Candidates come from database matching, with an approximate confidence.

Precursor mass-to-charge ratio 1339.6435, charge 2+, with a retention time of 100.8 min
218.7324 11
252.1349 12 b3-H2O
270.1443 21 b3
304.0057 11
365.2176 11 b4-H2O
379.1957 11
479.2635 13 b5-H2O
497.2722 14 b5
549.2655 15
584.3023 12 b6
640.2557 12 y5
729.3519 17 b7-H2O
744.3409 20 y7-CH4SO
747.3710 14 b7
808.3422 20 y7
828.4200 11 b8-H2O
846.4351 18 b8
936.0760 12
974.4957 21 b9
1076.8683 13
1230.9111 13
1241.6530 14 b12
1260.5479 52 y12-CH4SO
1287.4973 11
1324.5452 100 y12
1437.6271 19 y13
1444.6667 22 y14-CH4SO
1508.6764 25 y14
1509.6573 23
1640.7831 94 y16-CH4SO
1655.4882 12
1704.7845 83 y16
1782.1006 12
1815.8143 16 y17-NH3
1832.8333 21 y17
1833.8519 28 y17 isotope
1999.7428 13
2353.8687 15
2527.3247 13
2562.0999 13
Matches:
1) PATLNSYVQPVALPTSC(cam)APAGTM(ox)C(cam)R | 90%
Modified residues: carbamidomethylation on C17, oxidation on M23 and carbamidomethylation on C24
Elemental formula: C113H184N32O37S3
Monoisotopic mass: 2677.2662 Da
Precursor mass error: +2.3 ppm
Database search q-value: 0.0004
Precursor neutral mass: 2677.272 Da

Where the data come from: This sample is of Sparus aurata origin. Sample conditions: material: liver; trial: net handling; time: 45 days. The peptides come from proteins digested with trypsin. Instrument of acquisition: Q Exactive.